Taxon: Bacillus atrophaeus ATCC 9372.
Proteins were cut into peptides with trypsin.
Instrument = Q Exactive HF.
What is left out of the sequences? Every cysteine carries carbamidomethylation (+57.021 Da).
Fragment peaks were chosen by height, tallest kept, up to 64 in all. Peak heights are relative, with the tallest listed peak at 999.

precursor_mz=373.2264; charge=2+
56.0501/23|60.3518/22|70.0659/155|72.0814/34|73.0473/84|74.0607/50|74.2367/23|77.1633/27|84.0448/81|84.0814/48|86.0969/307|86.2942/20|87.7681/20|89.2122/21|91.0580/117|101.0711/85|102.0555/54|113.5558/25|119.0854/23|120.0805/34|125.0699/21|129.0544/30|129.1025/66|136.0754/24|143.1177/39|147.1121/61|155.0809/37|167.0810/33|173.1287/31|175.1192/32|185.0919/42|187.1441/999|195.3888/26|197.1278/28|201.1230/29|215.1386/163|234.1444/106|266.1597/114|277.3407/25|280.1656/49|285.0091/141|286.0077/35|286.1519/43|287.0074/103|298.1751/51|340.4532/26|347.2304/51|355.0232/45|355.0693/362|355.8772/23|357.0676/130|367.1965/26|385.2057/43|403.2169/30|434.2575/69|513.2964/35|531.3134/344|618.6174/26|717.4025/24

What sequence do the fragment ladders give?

Neutral mass 744.438 Da (precursor m/z 373.2264, 2+).

y series, read from the C-terminus, beginning at water plus a proton (19.018):
y1 147.1121: +128.0943 = K
y2 234.1444: +87.0323 = S
y3 347.2304: +113.0860 = L/I
y4 434.2575: +87.0271 = S
y5 531.3134: +97.0559 = P
MH+ exceeds the last y ion by 214.13, corresponding to possibly L/I + T

These steps get as far as <gap 214.13>PSLSK, leaving the gaps open. L = Leu or Ile.

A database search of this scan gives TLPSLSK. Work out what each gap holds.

The gap of 214.13 is TL, calculated 214.132.
Its calculated mass is 744.438 Da, and the precursor gives 744.438.

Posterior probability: 99%
Marked peaks:
187.1441: a2
531.3134: y5
86.0969: immonium L/I
215.1386: b2
70.0659: immonium P
266.1597: y5 2+
234.1444: y2
434.2575: y4
129.1025: y1-H2O
147.1121: y1
347.2304: y3
298.1751: int(LPS)
74.0607: a1
280.1656: int(LPS-H2O)
84.0814: immonium K-NH3
385.2057: int(PSLS)
185.0919: int(PS)
167.0810: int(PS-H2O)
173.1287: int(SL-CO)
201.1230: int(SL)
197.1278: b2-H2O